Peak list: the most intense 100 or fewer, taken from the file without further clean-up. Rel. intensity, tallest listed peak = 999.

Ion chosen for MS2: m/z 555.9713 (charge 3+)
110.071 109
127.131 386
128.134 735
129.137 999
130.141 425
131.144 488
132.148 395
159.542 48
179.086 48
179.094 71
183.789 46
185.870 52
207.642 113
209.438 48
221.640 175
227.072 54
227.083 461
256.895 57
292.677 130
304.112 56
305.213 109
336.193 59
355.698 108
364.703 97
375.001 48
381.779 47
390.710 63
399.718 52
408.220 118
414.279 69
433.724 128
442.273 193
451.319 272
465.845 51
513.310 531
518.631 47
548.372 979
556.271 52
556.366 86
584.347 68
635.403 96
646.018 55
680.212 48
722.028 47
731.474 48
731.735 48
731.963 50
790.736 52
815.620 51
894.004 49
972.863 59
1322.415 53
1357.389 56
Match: (+304.21)-HAASGSSESPK(+304.21)
Assignment confidence: 99%
Modifications: a TMTpro tag on the N-terminus and a TMTpro tag on K11
Molecular formula: C58[13C]14H118N16[15N]4O24
Calculated mass: 1664.8979 Da
Precursor mass error: -3.5 ppm
Share of listed intensity explained: 75%
Cleavages seen: 9 of 10
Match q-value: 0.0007
Protein: Chromosome alignment-maintaining phosphoprotein 1 (Champ1, A6IWF8)
Protein positions: 489-499
Measured neutral mass: 1664.892 Da
Annotated peaks:
y1: 451.319
y2: 548.372
y3: 635.403
b1: 442.273
b1²⁺: 221.640
b2: 513.310
b3: 584.347
b3²⁺: 292.677
b4²⁺: 336.193
b5²⁺: 364.703
b6²⁺: 408.220
b5-H2O²⁺: 355.698
a1: 414.279
SSE internal: 304.112
imm. H: 110.071
intact tag: 305.213
reporter: 127.131
reporter: 128.134
reporter: 129.137
reporter: 130.141
reporter: 131.144
reporter: 132.148

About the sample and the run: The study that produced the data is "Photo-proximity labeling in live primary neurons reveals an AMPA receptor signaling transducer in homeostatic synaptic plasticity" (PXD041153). The sample comes from Rattus norvegicus. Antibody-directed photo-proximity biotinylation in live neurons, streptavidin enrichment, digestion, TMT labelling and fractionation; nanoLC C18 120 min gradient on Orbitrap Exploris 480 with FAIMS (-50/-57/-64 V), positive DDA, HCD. Sample conditions: material: primary neurons. For digestion, trypsin was used. Acquired on Orbitrap Exploris 480. Where isotope peaks gave a fragment's charge, it was converted to its singly charged m/z.